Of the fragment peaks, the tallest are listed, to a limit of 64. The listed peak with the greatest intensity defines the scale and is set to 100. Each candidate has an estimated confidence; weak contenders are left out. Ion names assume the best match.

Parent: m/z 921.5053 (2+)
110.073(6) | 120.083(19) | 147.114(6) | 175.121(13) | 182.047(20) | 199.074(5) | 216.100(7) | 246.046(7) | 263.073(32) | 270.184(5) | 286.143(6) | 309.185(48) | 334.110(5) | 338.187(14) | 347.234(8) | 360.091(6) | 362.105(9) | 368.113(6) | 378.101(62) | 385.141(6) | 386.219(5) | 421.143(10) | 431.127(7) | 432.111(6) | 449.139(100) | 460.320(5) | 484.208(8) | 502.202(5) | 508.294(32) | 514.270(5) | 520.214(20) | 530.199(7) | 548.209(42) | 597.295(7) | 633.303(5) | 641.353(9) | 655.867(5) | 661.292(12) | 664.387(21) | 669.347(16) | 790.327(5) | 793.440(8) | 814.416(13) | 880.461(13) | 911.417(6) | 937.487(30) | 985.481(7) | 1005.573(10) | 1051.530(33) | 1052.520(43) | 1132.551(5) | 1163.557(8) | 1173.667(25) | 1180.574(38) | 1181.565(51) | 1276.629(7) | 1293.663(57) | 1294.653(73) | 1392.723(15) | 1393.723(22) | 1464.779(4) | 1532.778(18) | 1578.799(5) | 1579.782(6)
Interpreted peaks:
- imm. H, 110.073
- y1, 147.114
- y3, 347.234
- y4, 460.320
- a6, 641.353
- y12^2+, 655.867
- b6, 669.347
- y9, 1005.573
- y11, 1173.667
Top hit: LMSTVHPAPN(+0.98)GYIITVK
Estimated probability: 0.50
Neutral mass: 1840.996 Da

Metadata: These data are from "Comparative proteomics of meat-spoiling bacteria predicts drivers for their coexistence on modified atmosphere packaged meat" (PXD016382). Sample details: material: bacterial cells; medium: meat simulation medium; time: exponential growth phase. The digest was prepared with trypsin. Recorded with HCD fragmentation (instrument: Q Exactive HF-X).